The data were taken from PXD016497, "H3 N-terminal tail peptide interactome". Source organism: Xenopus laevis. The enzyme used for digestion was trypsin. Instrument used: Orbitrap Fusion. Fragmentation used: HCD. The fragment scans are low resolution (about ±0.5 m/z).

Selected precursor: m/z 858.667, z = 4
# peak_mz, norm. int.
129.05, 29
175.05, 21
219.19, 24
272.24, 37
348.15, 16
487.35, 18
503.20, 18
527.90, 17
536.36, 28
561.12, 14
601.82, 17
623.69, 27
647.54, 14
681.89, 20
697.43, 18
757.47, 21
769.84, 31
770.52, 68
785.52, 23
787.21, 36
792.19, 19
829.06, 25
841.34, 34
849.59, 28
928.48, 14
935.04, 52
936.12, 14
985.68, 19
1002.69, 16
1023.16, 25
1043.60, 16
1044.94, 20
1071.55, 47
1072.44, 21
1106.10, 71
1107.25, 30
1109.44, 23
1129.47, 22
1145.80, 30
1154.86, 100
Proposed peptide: VFTADSTATETPPSGTPQGETALTPEENREGIK, 0.90
Modifications: none
Monoisotopic mass: 3430.6376 Da
Bond coverage: 6 of 32
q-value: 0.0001
Precursor neutral mass: 3430.639 Da
Order not shown by the fragments: V1-T3, A4-T11, P13-G15, P17-T24, P25-K33
Fragment ions:
y9: 1071.55
y9^2: 536.36
y17^2: 935.04
y17^3: 623.69
y18^2: 985.68
y21^2: 1106.10
y22^2: 1154.86
y22^3: 770.52
b3: 348.15
y1-18: 129.05
y22-18^2: 1145.80
a2: 219.19
y9+i: 1072.44